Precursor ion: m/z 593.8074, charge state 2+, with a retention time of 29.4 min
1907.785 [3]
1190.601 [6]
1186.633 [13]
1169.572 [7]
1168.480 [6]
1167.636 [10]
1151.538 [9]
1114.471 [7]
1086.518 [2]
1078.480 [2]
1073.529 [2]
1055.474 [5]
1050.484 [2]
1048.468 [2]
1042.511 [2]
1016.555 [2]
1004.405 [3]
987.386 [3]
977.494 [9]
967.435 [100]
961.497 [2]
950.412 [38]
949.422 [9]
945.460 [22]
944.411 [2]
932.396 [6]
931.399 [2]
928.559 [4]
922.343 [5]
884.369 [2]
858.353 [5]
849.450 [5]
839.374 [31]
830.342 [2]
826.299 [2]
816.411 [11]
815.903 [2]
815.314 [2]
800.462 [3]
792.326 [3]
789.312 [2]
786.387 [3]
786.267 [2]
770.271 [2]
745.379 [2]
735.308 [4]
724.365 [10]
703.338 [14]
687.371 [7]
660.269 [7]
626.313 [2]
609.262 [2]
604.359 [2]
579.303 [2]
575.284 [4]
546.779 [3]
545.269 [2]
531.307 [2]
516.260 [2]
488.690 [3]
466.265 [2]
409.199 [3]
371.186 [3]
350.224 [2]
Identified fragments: {"371.186": "b3", "466.265": "b4-H2O", "575.284": "y5", "703.338": "y6", "724.365": "b6-NH3", "816.411": "y7", "945.460": "y8", "1073.529": "y9"}
Possible identities:
- LQELQEEAAR (prob. 99%)
Molecular formula: C49H83N15O19; Calculated mass: 1185.5990 Da; Bond coverage: 5 of 9; Taxon: Homo sapiens

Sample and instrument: The sample was taken from Homo sapiens. Conditions of this sample: material: esophageal biopsy. Digestion of the proteins employed trypsin. The peptides were measured on timsTOF Pro 2.